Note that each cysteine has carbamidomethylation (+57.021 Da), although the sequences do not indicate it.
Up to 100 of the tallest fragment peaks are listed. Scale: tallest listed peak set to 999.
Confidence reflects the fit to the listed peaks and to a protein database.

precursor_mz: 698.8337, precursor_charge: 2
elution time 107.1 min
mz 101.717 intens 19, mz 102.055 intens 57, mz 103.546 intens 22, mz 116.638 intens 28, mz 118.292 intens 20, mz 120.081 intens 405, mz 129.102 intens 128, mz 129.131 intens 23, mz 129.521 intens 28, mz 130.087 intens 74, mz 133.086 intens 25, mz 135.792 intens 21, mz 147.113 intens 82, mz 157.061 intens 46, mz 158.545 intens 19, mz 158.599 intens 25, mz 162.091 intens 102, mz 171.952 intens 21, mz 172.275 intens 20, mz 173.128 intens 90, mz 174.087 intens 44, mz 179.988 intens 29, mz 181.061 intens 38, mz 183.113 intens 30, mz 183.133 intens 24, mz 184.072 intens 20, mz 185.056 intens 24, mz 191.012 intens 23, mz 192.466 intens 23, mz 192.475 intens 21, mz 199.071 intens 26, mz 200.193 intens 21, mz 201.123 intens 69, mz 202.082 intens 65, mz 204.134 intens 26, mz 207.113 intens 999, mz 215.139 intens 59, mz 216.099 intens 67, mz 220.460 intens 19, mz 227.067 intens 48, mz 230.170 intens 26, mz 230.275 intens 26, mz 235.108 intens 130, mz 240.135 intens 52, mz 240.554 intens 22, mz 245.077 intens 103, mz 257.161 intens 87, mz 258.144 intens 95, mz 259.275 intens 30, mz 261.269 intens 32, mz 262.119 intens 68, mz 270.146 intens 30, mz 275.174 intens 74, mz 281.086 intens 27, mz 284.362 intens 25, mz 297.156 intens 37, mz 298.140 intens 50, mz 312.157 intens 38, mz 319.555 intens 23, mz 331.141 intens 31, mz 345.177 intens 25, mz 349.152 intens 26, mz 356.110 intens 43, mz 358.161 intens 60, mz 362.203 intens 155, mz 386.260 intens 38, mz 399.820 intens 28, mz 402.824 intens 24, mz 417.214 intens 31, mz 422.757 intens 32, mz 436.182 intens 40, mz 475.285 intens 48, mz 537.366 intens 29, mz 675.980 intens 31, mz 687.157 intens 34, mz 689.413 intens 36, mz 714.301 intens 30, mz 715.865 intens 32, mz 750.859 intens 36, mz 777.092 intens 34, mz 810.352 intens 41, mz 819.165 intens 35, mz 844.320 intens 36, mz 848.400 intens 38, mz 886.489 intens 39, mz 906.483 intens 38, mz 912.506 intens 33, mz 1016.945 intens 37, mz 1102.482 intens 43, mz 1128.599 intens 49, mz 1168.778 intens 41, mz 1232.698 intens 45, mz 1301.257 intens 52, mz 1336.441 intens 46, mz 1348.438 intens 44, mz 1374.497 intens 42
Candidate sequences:
1. SFNSLEDELSQK [99%]
Modifications: none; Elemental formula: C59H93N15O24; Precursor mass error: +0.8 ppm; Explained intensity: 58%; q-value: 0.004; Neutral mass: 1395.653 Da; Order taken from the database: S1-F2, E6-E8
Fragment matches:
ion	m/z
E immonium	102.06
F immonium	120.08
y1-H2O	129.10
y1-NH3	130.09
y1	147.11
int. SL-CO	173.13
int. NS-CO	174.09
int. SL-H2O	183.11
int. NS-H2O	184.07
int. SL	201.12
int. NS	202.08
a2	207.11
int. SQ	216.10
int. ED-H2O	227.07
b2	235.11
int. ED	245.08
y2-H2O	257.16
y2-NH3	258.14
int. FN	262.12
y2	275.17
b3-H2O	331.14
y3-NH3	345.18
b3	349.15
int. LED	358.16
y3	362.20
b4	436.18
y4	475.29
y7	848.40

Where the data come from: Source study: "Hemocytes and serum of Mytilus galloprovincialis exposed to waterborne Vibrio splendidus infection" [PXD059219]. Sample origin: Mytilus galloprovincialis. Sample details: run type: fraction series; material: hemocytes; tmt mix: 5 control and 5 Vibrio splendidus infected pools; fraction: high pH fraction 1. Cleavage enzyme: trypsin. Data were collected on LTQ Orbitrap Elite.